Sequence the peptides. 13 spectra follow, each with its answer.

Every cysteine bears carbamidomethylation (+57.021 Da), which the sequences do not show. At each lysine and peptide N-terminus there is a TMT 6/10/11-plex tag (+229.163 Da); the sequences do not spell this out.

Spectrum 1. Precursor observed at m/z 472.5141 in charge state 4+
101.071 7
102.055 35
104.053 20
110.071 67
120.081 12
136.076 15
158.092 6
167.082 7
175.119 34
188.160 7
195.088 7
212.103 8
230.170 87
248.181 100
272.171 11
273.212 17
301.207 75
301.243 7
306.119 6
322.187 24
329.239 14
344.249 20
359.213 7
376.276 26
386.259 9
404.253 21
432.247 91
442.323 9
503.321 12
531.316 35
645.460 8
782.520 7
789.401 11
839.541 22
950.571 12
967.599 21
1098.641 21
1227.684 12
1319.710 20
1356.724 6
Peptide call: AMVEEMQGHLKR
Est. probability: 0.99
PTMs: only the fixed ones | Error: +0.0 ppm | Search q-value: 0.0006 | Source protein: Transducin beta-like protein 2 (TBL2, Q9Y4P3)
Fragment annotation: 175.12 (y1); 645.46 (y3); 782.52 (y4); 839.54 (y5); 967.60 (y6); 1098.64 (y7); 1227.68 (y8); 1356.72 (y9); 301.21 (b1); 432.25 (b2); 531.32 (b3); 789.40 (b5); 158.09 (y1-NH3); 950.57 (y6-NH3); 273.21 (a1); 404.25 (a2); 503.32 (a3); 195.09 (int. GH); 101.07 (immonium Q); 102.06 (immonium E); 104.05 (immonium M); 110.07 (immonium H); 230.17 (tag ion)

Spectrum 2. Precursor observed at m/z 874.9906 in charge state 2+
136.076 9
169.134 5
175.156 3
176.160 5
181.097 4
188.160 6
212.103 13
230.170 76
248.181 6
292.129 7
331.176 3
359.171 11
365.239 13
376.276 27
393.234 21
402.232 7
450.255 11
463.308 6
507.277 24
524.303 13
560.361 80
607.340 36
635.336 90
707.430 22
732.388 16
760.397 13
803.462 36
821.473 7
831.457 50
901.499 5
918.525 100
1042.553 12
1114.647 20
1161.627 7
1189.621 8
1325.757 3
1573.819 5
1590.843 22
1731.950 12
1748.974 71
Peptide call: YGGQPVPNFPSK
Est. probability: 0.99
PTMs: only the fixed ones | Error: +0.2 ppm | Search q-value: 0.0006 | Source protein: Filamin-A (FLNA, P21333)
Fragment annotation: 376.28 (y1); 463.31 (y2); 560.36 (y3); 707.43 (y4); 821.47 (y5); 918.53 (y6); 1114.65 (y8); 393.23 (b1); 450.26 (b2); 507.28 (b3); 635.34 (b4); 732.39 (b5); 831.46 (b6); 1042.55 (b8); 1189.62 (b9); 803.46 (y5-H2O); 901.50 (y6-NH3); 365.24 (a1); 607.34 (a4); 1161.63 (a9); 1748.97 (precursor); 212.10 (int. PN); 359.17 (int. PNF); 136.08 (immonium Y); 230.17 (tag ion)

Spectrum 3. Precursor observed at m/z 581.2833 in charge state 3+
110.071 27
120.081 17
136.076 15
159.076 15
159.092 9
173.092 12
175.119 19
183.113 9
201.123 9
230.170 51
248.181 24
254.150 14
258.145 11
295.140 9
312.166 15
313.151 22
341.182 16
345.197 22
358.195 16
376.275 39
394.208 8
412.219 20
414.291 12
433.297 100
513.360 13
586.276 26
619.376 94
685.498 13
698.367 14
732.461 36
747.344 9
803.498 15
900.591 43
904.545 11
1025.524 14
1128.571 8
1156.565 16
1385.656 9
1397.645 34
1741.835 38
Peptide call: DVRDYFMPCPGR
Est. probability: 0.90
PTMs: only the fixed ones | Error: +0.1 ppm | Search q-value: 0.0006 | Source protein: Hemopexin (HPX, P02790)
Fragment annotation: 175.12 (y1); 586.28 (y5); 1397.65 (y11); 345.20 (b1); 1025.52 (b6); 1156.57 (b7); 312.17 (y3-NH3); 698.37 (b4-NH3); 747.34 (b10-NH3²⁺); 1128.57 (a7); 1741.84 (precursor); 120.08 (immonium F); 136.08 (immonium Y); 230.17 (tag ion)

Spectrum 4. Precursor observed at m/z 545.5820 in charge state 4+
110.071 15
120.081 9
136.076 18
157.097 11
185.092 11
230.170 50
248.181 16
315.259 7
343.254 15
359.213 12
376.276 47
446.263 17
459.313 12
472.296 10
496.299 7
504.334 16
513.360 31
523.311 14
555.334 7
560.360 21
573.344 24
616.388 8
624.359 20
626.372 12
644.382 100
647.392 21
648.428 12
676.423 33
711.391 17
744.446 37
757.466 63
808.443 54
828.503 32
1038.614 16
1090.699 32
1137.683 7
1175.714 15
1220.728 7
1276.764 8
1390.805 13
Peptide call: ILGYINTGKQEGAK
Est. probability: 0.99
PTMs: only the fixed ones | Error: +0.4 ppm | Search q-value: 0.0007 | Source protein: Aldehyde dehydrogenase, mitochondrial (ALDH2, P05091)
Fragment annotation: 376.28 (y1); 504.33 (y3); 1175.71 (y7); 1276.76 (y8); 1390.81 (y9); 343.25 (b1); 513.36 (b3); 676.42 (b4); 315.26 (a1); 648.43 (a4); 136.08 (immonium Y); 230.17 (tag ion)

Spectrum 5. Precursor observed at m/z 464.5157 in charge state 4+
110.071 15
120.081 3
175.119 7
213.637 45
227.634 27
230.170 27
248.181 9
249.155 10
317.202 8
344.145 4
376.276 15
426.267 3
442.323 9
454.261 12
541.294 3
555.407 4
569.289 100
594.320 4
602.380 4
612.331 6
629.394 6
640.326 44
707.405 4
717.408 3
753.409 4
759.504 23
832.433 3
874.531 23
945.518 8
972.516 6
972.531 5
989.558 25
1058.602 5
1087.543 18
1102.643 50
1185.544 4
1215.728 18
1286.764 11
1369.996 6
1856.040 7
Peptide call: SHDAIIDDLNRK
Est. probability: 0.99
PTMs: only the fixed ones | Error: -1.5 ppm | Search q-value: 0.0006 | Source protein: Uveal autoantigen with coiled-coil domains and ankyrin repeats (UACA, Q9BZF9)
Fragment annotation: 376.28 (y1); 759.50 (y4); 874.53 (y5); 989.56 (y6); 1102.64 (y7); 1215.73 (y8); 1286.76 (y9); 317.20 (b1); 454.26 (b2); 227.63 (b2²⁺); 569.29 (b3); 640.33 (b4); 753.41 (b5); 629.39 (y3-NH3); 972.53 (y6-NH3); 426.27 (a2); 541.29 (a3); 612.33 (a4); 344.15 (int. IDD); 110.07 (immonium H); 230.17 (tag ion)

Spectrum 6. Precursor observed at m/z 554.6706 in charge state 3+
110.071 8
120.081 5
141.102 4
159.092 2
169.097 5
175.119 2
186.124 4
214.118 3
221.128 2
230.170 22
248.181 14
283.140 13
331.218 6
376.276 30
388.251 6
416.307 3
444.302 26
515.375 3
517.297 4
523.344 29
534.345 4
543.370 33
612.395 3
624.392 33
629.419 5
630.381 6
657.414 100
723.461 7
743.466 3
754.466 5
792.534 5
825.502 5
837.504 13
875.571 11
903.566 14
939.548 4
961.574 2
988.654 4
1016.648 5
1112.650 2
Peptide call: TLVNPANVTFK
Est. probability: 0.99
PTMs: only the fixed ones | Error: -1.1 ppm | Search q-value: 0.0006 | Source protein: Acyl-protein thioesterase 1 (LYPLA1, O75608)
Fragment annotation: 376.28 (y1); 523.34 (y2); 624.39 (y3); 723.46 (y4); 837.50 (y5); 331.22 (b1); 444.30 (b2); 543.37 (b3); 657.41 (b4); 754.47 (b5); 825.50 (b6); 939.55 (b7); 416.31 (a2); 515.38 (a3); 629.42 (a4); 141.10 (int. PA-CO); 169.10 (int. PA); 186.12 (int. VN-CO); 214.12 (int. VN); 283.14 (int. NPA); 120.08 (immonium F); 230.17 (tag ion)

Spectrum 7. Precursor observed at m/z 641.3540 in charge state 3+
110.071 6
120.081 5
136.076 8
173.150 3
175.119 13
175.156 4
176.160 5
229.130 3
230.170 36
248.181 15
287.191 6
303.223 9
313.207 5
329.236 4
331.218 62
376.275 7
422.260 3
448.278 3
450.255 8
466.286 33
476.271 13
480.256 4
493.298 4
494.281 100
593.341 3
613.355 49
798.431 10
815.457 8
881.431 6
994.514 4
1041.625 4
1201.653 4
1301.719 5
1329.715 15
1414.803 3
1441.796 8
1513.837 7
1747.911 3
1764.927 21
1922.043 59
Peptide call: VTNRDIICQIAYAR
Est. probability: 0.99
PTMs: only the fixed ones | Error: -0.3 ppm | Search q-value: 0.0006 | Source protein: Large ribosomal subunit protein uL18 (RPL5, P46777)
Fragment annotation: 175.12 (y1); 480.26 (y4); 593.34 (y5); 881.43 (y7); 994.51 (y8); 329.24 (b1); 815.46 (b5); 1041.63 (b7); 1201.65 (b8); 1329.72 (b9); 1513.84 (b11); 229.13 (y2-NH3); 798.43 (b5-NH3); 1301.72 (a9); 1922.04 (precursor); 136.08 (immonium Y); 230.17 (tag ion)

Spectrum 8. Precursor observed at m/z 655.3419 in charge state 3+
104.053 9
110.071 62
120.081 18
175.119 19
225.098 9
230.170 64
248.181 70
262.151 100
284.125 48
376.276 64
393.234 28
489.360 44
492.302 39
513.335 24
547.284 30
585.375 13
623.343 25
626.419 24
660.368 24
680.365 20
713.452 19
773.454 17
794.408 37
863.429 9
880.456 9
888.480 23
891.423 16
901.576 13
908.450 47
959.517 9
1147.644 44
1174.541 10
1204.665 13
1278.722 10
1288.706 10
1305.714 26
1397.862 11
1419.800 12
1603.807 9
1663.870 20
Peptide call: YVMGNNPADLLAVDSR
Est. probability: 0.99
PTMs: only the fixed ones | Error: +0.1 ppm | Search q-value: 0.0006 | Source protein: Desmoglein-1 (DSG1, Q02413)
Fragment annotation: 175.12 (y1); 262.15 (y2); 547.28 (y5); 660.37 (y6); 773.45 (y7); 888.48 (y8); 959.52 (y9); 393.23 (b1); 492.30 (b2); 623.34 (b3); 680.37 (b4); 794.41 (b5); 908.45 (b6); 891.42 (b6-NH3); 1174.54 (b9-NH3); 880.46 (a6); 284.13 (int. PAD); 104.05 (immonium M); 230.17 (tag ion)

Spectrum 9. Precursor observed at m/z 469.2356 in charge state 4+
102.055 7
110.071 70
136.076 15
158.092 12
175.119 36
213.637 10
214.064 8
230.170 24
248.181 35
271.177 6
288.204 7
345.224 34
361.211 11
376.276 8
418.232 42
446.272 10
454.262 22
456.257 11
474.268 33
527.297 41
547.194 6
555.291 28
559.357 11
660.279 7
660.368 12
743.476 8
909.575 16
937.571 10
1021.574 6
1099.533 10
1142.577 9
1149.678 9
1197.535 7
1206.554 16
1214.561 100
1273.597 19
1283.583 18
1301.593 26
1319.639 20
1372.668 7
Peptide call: MGHLCRDDSVEGLR
Est. probability: 0.99
PTMs: only the fixed ones | Error: -0.2 ppm | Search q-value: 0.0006 | Source protein: Vacuolar protein-sorting-associated protein 36 (VPS36, Q86VN1)
Fragment annotation: 175.12 (y1); 288.20 (y2); 345.22 (y3); 474.27 (y4); 660.37 (y6); 1206.55 (y10); 1319.64 (y11); 361.21 (b1); 418.23 (b2); 555.29 (b3); 1099.53 (b7); 1214.56 (b8); 1301.59 (b9); 158.09 (y1-NH3); 271.18 (y2-NH3); 456.26 (y4-H2O); 1197.54 (b8-NH3); 1283.58 (b9-H2O); 527.30 (a3); 1273.60 (a9); 547.19 (int. CRDD); 102.06 (immonium E); 110.07 (immonium H); 230.17 (tag ion)

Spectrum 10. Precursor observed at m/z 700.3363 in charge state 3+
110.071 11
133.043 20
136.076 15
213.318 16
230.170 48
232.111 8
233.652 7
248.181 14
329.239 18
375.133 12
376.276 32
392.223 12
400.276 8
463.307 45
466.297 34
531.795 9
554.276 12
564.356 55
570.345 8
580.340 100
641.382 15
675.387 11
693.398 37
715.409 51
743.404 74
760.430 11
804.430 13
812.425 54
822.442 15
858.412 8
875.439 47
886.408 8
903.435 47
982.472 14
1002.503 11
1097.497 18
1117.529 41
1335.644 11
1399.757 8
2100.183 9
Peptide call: VHNYCVDCEETSK
Est. probability: 0.99
PTMs: only the fixed ones | Error: +0.3 ppm | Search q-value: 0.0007 | Source protein: Spectrin beta chain, erythrocytic (SPTB, P11277)
Fragment annotation: 376.28 (y1); 463.31 (y2); 564.36 (y3); 693.40 (y4); 822.44 (y5); 982.47 (y6); 1097.50 (y7); 329.24 (b1); 466.30 (b2); 233.65 (b2²⁺); 580.34 (b3); 743.40 (b4); 903.44 (b5); 1002.50 (b6); 1117.53 (b7); 675.39 (y4-H2O); 804.43 (y5-H2O); 886.41 (b5-NH3); 715.41 (a4); 875.44 (a5); 375.13 (int. CVD); 110.07 (immonium H); 133.04 (immonium C(cam)); 136.08 (immonium Y); 230.17 (tag ion)

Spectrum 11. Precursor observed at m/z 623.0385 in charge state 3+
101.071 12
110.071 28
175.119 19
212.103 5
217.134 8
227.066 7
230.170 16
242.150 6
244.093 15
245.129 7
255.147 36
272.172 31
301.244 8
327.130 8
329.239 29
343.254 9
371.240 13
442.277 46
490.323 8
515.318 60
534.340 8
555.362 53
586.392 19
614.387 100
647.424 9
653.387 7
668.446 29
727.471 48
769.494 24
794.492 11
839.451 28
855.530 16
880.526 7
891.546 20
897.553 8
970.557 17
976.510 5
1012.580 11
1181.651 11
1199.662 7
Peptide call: VWVLQDQTLIAVPR
Est. probability: 0.99
PTMs: only the fixed ones | Error: +0.4 ppm | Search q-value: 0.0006 | Source protein: Interleukin-36 alpha (IL36A, Q9UHA7)
Fragment annotation: 175.12 (y1); 272.17 (y2); 371.24 (y3); 442.28 (y4); 555.36 (y5); 668.45 (y6); 769.49 (y7); 897.55 (y8); 1012.58 (y9); 329.24 (b1); 515.32 (b2); 614.39 (b3); 727.47 (b4); 855.53 (b5); 970.56 (b6); 1199.66 (b8); 255.15 (y2-NH3); 880.53 (y8-NH3); 1181.65 (b8-H2O); 301.24 (a1); 586.39 (a3); 242.15 (int. LQ); 244.09 (int. QD); 101.07 (immonium Q); 230.17 (tag ion)

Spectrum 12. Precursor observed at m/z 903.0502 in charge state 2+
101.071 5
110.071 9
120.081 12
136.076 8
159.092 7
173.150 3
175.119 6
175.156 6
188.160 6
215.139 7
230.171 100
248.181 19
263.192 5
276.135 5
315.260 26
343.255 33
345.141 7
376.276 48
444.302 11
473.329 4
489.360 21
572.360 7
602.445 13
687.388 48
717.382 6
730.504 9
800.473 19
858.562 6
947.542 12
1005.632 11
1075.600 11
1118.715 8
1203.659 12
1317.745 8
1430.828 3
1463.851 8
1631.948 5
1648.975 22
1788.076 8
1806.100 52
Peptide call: ITQDIFQQLLK
Est. probability: 0.99
PTMs: only the fixed ones | Error: -0.3 ppm | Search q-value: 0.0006 | Source protein: Methionine--tRNA ligase, cytoplasmic (MARS1, P56192)
Fragment annotation: 376.28 (y1); 489.36 (y2); 602.45 (y3); 730.50 (y4); 858.56 (y5); 1005.63 (y6); 1118.72 (y7); 343.26 (b1); 444.30 (b2); 572.36 (b3); 687.39 (b4); 800.47 (b5); 947.54 (b6); 1075.60 (b7); 1203.66 (b8); 315.26 (a1); 276.14 (int. FQ); 345.14 (int. TQD); 101.07 (immonium Q); 120.08 (immonium F); 230.17 (tag ion)

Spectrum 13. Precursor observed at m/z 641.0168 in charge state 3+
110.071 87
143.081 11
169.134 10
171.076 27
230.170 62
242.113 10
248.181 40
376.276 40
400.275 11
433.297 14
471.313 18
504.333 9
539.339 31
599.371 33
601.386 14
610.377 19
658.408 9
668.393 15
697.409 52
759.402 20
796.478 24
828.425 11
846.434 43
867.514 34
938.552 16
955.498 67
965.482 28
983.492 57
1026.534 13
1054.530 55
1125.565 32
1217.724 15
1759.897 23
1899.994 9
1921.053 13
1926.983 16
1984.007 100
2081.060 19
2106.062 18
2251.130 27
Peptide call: VAAQCSHAAVSAYK
Est. probability: 0.99
PTMs: only the fixed ones | Error: -0.4 ppm | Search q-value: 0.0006 | Source protein: Peptidyl-tRNA hydrolase 2, mitochondrial (PTRH2, Q9Y3E5)
Fragment annotation: 376.28 (y1); 539.34 (y2); 610.38 (y3); 697.41 (y4); 796.48 (y5); 867.51 (y6); 938.55 (y7); 400.28 (b2); 471.31 (b3); 599.37 (b4); 759.40 (b5); 846.43 (b6); 983.49 (b7); 1054.53 (b8); 1125.57 (b9); 828.43 (b6-H2O); 965.48 (b7-H2O); 955.50 (a7); 1026.53 (a8); 143.08 (int. AA); 110.07 (immonium H); 230.17 (tag ion)

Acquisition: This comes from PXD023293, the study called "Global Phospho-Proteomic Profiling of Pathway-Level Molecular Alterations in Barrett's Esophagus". Source species: Homo sapiens. Protease: trypsin. Spectrometer: Q Exactive HF-X. The peak lists were processed by MaxQuant, which moves fragments of known charge to their 1+ m/z.